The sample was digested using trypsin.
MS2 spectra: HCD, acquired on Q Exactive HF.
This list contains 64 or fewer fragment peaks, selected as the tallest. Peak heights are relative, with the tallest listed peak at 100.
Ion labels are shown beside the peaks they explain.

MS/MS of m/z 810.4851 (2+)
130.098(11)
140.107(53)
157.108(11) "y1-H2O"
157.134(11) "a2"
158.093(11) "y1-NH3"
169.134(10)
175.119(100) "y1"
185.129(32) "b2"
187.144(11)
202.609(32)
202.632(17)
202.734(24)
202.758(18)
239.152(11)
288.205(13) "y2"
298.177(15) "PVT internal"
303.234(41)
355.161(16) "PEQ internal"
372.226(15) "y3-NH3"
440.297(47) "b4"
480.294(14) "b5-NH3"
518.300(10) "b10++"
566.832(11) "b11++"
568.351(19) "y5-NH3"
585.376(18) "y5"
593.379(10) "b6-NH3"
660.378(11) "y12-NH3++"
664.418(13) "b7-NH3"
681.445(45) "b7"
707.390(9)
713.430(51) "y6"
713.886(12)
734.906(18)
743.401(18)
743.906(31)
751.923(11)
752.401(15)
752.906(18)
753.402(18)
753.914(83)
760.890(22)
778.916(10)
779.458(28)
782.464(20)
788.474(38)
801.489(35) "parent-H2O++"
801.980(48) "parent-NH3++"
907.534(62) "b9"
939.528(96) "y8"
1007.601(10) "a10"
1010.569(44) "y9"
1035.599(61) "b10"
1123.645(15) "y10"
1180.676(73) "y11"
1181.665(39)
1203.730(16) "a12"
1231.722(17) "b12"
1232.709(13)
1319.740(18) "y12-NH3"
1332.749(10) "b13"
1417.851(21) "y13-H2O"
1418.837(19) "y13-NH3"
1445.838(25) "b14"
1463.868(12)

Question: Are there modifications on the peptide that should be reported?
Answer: No reportable modification.

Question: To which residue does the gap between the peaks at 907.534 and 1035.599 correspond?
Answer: The spacing of 128.065 matches glutamine (Q), whose residue mass is 128.059.

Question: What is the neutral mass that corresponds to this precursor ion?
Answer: Neutral mass = 2 × (m/z − 1.00728) = 1618.956 Da.

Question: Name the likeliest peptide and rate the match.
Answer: IAVRGLAPEQPVTLR
How sure: firm, 99%

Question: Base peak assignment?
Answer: The peak at m/z 175.119 is assigned to y1, which represents the last residue (R), charge 1+.

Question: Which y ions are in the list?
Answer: y1, y2, y5, y6, y8, y9, y10 and y11.

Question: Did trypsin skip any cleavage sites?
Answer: missed=1; after R4.

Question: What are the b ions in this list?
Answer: b2, b4, b7, b9, b10, b11, b12, b13 and b14.